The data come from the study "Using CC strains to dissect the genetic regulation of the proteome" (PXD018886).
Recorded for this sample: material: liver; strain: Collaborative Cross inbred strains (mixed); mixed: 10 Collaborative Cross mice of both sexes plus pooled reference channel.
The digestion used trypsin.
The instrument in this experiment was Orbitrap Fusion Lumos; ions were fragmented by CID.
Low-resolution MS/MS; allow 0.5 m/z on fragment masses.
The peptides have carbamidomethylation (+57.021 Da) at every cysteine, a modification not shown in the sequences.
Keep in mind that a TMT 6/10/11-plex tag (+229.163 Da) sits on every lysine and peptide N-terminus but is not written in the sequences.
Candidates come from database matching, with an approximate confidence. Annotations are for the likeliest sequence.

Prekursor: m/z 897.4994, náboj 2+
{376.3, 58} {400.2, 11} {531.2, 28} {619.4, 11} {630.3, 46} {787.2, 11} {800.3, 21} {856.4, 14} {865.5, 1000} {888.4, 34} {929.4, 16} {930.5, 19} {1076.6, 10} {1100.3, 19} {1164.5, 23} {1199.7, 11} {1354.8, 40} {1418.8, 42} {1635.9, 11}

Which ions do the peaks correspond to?
376.3	y(1) +K
619.4	y(3) +QD
865.5	y(5) +M(+15.99)V
1164.5	y(8) +GIE
400.2	b(2) +GL
531.2	b(3) +M
630.3	b(4) +V
800.3	b(6) +GI
929.4	b(7) +E
1418.8	b(11)
888.4	precursor-H2O^2+

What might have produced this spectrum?
GLMVGIEM(+15.99)VQDK
Confidence: 99%